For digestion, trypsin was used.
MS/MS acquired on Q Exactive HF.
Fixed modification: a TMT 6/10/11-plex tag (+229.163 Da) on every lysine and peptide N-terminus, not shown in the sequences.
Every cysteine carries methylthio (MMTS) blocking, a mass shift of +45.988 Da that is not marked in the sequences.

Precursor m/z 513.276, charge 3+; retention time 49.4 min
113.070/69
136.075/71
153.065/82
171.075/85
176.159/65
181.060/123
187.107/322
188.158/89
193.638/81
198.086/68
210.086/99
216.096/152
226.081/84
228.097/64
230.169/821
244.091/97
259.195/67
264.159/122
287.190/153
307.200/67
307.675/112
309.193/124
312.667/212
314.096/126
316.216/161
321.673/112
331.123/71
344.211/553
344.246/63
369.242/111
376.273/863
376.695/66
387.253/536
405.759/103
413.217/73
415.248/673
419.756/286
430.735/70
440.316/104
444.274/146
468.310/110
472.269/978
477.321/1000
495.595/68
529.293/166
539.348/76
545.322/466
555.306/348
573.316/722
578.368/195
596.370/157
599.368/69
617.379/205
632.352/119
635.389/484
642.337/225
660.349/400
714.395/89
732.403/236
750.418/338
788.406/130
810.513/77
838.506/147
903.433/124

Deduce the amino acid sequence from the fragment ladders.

The precursor sits at m/z 513.276 with charge 3+, so the neutral mass is 1536.806 Da.

The y ions, taken from the C-terminus, build up from water plus a proton (19.018):
y1 376.273: +357.255 = K(+229.16)
y2 477.321: +101.048 = T
y3 578.368: +101.047 = T
y4 635.389: +57.021 = G
y5 750.418: +115.029 = D
Mass difference, last y ion to MH+: 787.40 = a gap, left open

b-ion series, N-terminus onward, starting at 1.007 (a proton):
b1 287.190: +286.183 = G with the terminal +229.16
b2 344.211: +57.021 = G
b3 415.248: +71.037 = A
b4 472.269: +57.021 = G
b5 573.316: +101.047 = T
b6 660.349: +87.033 = S
b7 788.406: +128.057 = Q
b8 903.433: +115.027 = D

Peptide matched to the spectrum: GGAGTSQDGTTK, computed mass 1536.815 Da.

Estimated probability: 0.99
Annotation:
477.32: y2
472.27: b4
376.27: y1
230.17: tag ion
573.32: b5
415.25: b3
344.21: b2
387.25: a3
635.39: y4
545.32: a5
660.35: b6
555.31: b5-H2O
750.42: y5
732.40: y5-H2O
642.34: b6-H2O
617.38: y4-H2O
578.37: y3
316.22: a2
287.19: b1
216.10: int(SQ)
444.27: a4
788.41: b7
903.43: b8
309.19: y4-H2O++
632.35: a6
244.09: int(QD)
331.12: int(SQD)
430.74: y6-H2O++
198.09: int(SQ-H2O)
259.20: a1